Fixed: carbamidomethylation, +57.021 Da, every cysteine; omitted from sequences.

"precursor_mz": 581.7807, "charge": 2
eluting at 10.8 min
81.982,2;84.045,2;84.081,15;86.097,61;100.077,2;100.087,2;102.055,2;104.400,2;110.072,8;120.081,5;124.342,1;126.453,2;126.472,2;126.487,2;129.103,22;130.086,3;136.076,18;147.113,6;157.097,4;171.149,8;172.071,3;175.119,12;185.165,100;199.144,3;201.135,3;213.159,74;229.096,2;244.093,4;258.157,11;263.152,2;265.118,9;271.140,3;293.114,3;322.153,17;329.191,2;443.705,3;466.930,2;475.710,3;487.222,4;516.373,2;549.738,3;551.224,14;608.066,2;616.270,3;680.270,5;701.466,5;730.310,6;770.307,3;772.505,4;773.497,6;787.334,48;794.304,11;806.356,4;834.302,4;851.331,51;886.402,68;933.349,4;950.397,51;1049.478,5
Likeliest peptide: IVVGNENDM(+15.99)R (confidence 0.99)
PTMs: oxidation on M9 | Elemental formula: C46H79N15O18S | Monoisotopic mass: 1161.5448 Da | Error: +1.7 ppm | Explained intensity: 83% | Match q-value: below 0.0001 | Species: Sordaria macrospora | Neutral mass: 1161.547 Da | Order not fixed by the main ion series: N7-D8
What each peak is:
81.982,2 (n/a);84.045,2 (imm E-H2O);84.081,15 (n/a);86.097,61 (imm L/I);100.077,2 (n/a);100.087,2 (n/a);102.055,2 (imm E);104.400,2 (n/a);110.072,8 (n/a);120.081,5 (n/a);124.342,1 (n/a);126.453,2 (n/a);126.472,2 (n/a);126.487,2 (n/a);129.103,22 (internal VG-CO);130.086,3 (n/a);136.076,18 (n/a);147.113,6 (n/a);157.097,4 (internal VG);171.149,8 (internal VV-CO);172.071,3 (internal GN);175.119,12 (y1);185.165,100 (a2);199.144,3 (internal VV);201.135,3 (n/a);213.159,74 (b2);229.096,2 (n/a);244.093,4 (internal NE);258.157,11 (y2-CH4SO);263.152,2 (n/a);265.118,9 (n/a);271.140,3 (internal VGN);293.114,3 (n/a);322.153,17 (y2);329.191,2 (n/a);443.705,3 (y8-CH4SO^2);466.930,2 (n/a);475.710,3 (y8^2);487.222,4 (y4-CH4SO);516.373,2 (n/a);549.738,3 (n/a);551.224,14 (y4);608.066,2 (n/a);616.270,3 (y5-CH4SO);680.270,5 (y5);701.466,5 (n/a);730.310,6 (y6-CH4SO);770.307,3 (n/a);772.505,4 (n/a);773.497,6 (n/a);787.334,48 (y7-CH4SO);794.304,11 (y6);806.356,4 (n/a);834.302,4 (y7-NH3);851.331,51 (y7);886.402,68 (y8-CH4SO);933.349,4 (n/a);950.397,51 (y8);1049.478,5 (y9)

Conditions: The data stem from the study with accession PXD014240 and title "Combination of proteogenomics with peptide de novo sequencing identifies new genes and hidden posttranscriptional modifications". Sample species: Sordaria macrospora. Sample details: strain: R19027 (wild type); genotype: wild type; genome: PRJNA391581; material: mycelium; time: 7 days; medium: BMM liquid medium; method: trypsin digestion, pH 8. Protease used: trypsin.